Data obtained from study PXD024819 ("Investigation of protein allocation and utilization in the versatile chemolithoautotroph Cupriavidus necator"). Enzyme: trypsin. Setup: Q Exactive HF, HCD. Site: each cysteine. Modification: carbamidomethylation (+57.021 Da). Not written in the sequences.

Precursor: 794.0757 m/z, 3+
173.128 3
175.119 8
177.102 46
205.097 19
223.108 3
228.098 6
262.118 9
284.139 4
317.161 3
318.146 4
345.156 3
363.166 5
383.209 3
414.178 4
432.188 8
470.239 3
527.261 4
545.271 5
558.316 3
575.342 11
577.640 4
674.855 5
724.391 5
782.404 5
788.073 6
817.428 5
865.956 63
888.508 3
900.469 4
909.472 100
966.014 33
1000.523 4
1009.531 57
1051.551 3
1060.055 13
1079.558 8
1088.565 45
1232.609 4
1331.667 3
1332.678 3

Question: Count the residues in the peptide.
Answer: Number of residues: 21.

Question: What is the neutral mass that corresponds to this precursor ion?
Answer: Mass (neutral) 2379.205 Da, computed as (m/z − 1.00728) × 3.

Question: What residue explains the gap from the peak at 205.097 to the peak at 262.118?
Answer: With a residue mass of 57.021, glycine (G) matches the gap of 57.021.

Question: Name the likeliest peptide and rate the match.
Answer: {"GFGTSISPWVVTMEALEPFRR": "99%"}

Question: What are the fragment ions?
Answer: {"y1": 175.119, "a2": 177.102, "b2": 205.097, "b3": 262.118, "internal-PW": 284.139, "b4-H2O": 345.156, "b4": 363.166, "internal-PWV": 383.209, "b5-H2O": 432.188, "internal-SPWV": 470.239, "b6-H2O": 545.271, "y4-NH3": 558.316, "y4": 575.342, "y11^2+": 674.855, "y12^2+": 724.391, "p-H2O^3+": 788.073, "y13^2+": 817.428, "y14^2+": 865.956, "y7": 888.508, "y15-H2O^2+": 900.469, "y15^2+": 909.472, "y16^2+": 966.014, "y8-NH3": 1000.523, "y17^2+": 1009.531, "y18^2+": 1060.055, "y19-H2O^2+": 1079.558, "y19^2+": 1088.565, "y11-NH3": 1331.667, "y11-NH3 iso1": 1332.678}